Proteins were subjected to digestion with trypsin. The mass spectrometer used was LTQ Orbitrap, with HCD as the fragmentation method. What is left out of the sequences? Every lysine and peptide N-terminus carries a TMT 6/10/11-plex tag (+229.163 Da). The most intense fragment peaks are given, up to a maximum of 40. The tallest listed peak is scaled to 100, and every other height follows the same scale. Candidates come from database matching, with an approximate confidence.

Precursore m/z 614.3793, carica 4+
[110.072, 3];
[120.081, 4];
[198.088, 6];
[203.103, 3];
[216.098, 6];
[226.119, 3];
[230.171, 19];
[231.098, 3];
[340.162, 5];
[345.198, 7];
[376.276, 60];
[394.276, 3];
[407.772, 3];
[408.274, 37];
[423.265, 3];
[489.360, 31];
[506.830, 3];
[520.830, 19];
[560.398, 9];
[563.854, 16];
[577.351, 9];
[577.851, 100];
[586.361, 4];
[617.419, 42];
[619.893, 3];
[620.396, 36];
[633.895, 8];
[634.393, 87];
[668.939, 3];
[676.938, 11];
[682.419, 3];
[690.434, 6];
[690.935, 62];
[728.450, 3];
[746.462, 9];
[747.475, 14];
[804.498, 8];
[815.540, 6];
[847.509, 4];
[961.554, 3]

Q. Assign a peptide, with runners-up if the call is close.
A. DLKPQNLLINTEGAIK
Estimated probability: 0.99

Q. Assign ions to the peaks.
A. b(6)++ at 577.851 | b(7)++ at 634.393 | b(8)++ at 690.935 | y(1) at 376.276 | y(4) at 617.419 | b(3)++ at 408.274 | y(2) at 489.360 | intact tag at 230.171 | b(5)++ at 520.830 | b(9)++ at 747.475 | y(3) at 560.398 | y(5) at 746.462 | b(10)++ at 804.498 | b(1) at 345.198 | internal-NT-H2O at 198.088 | b(3) at 815.540 | internal-NT at 216.098 | internal-PQN at 340.162 | y(6) at 847.509 | internal-PQ at 226.119 | internal-TE-CO at 203.103 | internal-TE at 231.098 | y(7) at 961.554 | b(8)-NH3++ at 682.419 | y(5)-H2O at 728.450

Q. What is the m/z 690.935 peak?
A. At m/z 690.935: b(8)++, corresponding to the first 8 residues (DLKPQNLL), charge 2+.